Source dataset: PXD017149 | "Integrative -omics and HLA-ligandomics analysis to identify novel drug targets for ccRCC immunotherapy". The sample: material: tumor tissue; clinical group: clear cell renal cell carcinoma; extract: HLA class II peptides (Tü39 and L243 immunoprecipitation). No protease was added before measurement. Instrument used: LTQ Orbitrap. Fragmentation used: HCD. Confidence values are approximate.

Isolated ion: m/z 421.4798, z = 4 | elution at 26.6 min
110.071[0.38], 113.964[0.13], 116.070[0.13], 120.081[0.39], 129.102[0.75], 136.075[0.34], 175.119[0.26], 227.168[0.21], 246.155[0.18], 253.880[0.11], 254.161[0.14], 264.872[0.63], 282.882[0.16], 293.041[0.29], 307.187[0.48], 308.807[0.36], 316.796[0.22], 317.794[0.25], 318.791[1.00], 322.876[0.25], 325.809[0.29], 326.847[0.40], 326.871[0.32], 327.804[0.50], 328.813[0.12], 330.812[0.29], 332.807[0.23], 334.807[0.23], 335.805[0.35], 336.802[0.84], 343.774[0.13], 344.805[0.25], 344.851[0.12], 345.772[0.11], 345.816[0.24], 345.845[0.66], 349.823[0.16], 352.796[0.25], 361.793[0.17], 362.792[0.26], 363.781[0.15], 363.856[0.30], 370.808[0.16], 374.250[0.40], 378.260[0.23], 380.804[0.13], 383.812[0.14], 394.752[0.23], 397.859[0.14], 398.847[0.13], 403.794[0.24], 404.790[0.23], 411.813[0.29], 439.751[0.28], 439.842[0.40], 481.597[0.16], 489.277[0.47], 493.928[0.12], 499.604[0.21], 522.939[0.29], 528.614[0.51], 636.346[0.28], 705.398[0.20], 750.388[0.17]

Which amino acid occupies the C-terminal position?
Arginine, written R.

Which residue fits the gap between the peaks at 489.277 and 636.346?
The spacing of 147.069 matches phenylalanine (F), whose residue mass is 147.068.

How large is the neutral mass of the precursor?
Evaluating 4 × (m/z − 1.00728) gives 1681.890 Da.

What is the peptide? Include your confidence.
VSSFRVKENFDKAR
Confidence: confident

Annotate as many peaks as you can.
imm. F at 120.081 | y1 at 175.119 | y2 at 246.155 | y3 at 374.250 | y4 at 489.277 | y12(3+) at 499.604 | y13(3+) at 528.614 | y5 at 636.346 | y6 at 750.388

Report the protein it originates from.
Retinol-binding protein 4 (RBP4, P02753), residues 24 to 37.